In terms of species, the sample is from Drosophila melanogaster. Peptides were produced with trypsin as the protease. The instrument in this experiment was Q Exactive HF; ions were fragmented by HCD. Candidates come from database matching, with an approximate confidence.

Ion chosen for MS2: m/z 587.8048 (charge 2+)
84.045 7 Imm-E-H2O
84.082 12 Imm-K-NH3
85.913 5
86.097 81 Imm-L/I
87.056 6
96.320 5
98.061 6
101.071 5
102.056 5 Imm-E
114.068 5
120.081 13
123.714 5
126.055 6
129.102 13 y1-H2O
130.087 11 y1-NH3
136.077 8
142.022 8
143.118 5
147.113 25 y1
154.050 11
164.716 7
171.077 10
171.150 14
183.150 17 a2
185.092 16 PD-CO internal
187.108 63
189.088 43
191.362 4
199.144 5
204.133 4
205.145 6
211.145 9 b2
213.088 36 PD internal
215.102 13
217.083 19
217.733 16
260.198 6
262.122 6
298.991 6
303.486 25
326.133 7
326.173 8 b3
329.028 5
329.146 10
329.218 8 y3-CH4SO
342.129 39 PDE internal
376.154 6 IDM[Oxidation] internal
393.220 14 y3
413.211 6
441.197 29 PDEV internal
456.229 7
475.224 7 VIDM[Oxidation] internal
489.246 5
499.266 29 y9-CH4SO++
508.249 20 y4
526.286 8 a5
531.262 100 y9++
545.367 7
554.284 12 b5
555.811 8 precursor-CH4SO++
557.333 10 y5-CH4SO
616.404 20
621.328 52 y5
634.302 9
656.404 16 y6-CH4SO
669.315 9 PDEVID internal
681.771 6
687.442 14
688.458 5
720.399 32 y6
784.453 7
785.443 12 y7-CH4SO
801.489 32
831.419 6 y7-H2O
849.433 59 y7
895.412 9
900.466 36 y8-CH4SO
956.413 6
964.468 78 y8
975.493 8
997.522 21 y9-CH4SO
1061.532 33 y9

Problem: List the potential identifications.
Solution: IPDEVIDM[Oxidation]VK [99%]

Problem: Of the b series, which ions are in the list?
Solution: b2, b3 and b5.